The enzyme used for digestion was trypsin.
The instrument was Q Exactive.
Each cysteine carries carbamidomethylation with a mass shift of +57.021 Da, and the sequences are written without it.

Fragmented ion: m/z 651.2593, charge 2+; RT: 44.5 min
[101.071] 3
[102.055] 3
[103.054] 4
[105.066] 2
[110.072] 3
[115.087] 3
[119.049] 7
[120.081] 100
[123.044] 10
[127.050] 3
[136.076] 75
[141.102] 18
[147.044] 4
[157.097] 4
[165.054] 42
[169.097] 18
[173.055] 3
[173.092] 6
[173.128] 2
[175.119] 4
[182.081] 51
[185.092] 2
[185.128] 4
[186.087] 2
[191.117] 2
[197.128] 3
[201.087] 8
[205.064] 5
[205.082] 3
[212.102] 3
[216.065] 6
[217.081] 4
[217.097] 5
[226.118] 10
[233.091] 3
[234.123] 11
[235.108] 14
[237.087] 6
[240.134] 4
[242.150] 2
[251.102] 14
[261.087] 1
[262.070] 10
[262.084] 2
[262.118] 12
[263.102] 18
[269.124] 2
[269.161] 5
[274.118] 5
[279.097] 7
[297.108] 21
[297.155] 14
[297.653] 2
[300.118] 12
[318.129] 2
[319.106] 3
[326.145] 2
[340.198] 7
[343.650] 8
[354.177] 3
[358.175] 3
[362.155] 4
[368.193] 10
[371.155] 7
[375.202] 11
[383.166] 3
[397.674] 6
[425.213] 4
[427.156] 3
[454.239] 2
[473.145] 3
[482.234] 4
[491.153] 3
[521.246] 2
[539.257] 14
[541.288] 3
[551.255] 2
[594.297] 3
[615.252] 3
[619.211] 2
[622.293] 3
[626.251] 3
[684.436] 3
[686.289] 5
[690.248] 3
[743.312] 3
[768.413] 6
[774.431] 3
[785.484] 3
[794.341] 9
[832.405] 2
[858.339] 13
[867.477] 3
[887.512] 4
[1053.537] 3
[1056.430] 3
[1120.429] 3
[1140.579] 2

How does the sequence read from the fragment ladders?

Precursor at m/z 651.2593 and 2+, hence neutral mass 1300.504 Da.

Beginning at a proton (1.007), read the b ions from the N-terminus:
b2 169.097: +168.090 = perhaps A + P (order unknown)
b3 240.134: +71.037 = A
b4 297.155: +57.021 = G
b5 368.193: +71.038 = A
b6 425.213: +57.020 = G
b7 482.234: +57.021 = G
b8 539.257: +57.023 = G
b9 686.289: +147.032 = M(+15.99)
b10 743.312: +57.023 = G
b11 858.339: +115.027 = D
b13 1120.429: +262.090 = perhaps D + F, or M + M (order unknown)
From the last b ion to the whole peptide (MH+, less water): 163.07 = Y

That gives [gap 168.090]AGAGGGM[Oxidation]GD[gap 262.090]Y; these steps do not settle the rest.

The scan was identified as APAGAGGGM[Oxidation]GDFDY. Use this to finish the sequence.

168.090: AP, 168.090 by calculation
262.090: FD, 262.095 by calculation
Total: 1300.503 Da calculated, 1300.504 Da from the precursor.

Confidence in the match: near certain
Ions assigned:
- imm F, 120.081
- imm Y, 136.076
- y1, 182.081
- y2, 297.108
- b2, 169.097
- internal DF, 263.102
- a2, 141.102
- internal DF-CO, 235.108
- b8, 539.257
- b4, 297.155
- b11, 858.339
- b5, 368.193
- internal PAG, 226.118
- b11-CH4SO, 794.341
- a5, 340.198
- y2-H2O, 279.097
- internal GM[Oxidation], 205.064
- b9, 686.289
- a4, 269.161
- b7, 482.234
- b3, 240.134
- b6, 425.213
- b9-CH4SO, 622.293
- internal GD, 173.055
- internal GGGM[Oxidation], 319.106
- internal PAGAG, 354.177
- b10, 743.312
- b13, 1120.429
- b13-CH4SO, 1056.430
- b8-H2O, 521.246
- internal GGM[Oxidation], 262.084
- internal GAG, 186.087
- a7, 454.239